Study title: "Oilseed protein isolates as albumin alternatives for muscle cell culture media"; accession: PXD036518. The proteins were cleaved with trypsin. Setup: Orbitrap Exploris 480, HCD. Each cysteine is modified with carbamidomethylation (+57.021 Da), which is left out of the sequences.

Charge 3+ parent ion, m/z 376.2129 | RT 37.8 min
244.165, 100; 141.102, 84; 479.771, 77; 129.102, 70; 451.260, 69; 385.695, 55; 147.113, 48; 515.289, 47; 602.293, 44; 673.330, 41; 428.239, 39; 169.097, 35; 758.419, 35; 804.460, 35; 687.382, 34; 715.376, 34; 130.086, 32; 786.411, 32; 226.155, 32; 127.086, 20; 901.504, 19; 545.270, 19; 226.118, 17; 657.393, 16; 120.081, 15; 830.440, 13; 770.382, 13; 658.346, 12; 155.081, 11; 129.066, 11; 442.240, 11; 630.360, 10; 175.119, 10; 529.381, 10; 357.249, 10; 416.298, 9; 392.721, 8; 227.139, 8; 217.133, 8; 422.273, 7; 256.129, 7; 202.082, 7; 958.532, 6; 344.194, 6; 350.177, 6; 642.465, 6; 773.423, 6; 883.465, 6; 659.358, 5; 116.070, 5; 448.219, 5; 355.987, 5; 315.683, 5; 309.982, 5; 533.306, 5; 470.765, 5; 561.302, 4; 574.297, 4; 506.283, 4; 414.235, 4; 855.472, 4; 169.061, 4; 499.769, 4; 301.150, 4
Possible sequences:
1. IPASICQLPK | 90%
Modifications: only the fixed ones; Molecular formula: C50H87N13O14S; Error: -4.2 ppm; Share of listed intensity explained: 27%; Bond coverage: 4 of 9; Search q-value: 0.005
Peak labels:
  129.102 y1-H2O
  130.086 y1-NH3
  147.113 y1
  226.155 y2-H2O
  227.139 y2-NH3
  244.165 y2
  357.249 y3
  758.419 y6
  770.382 b7
  855.472 a8
  883.465 b8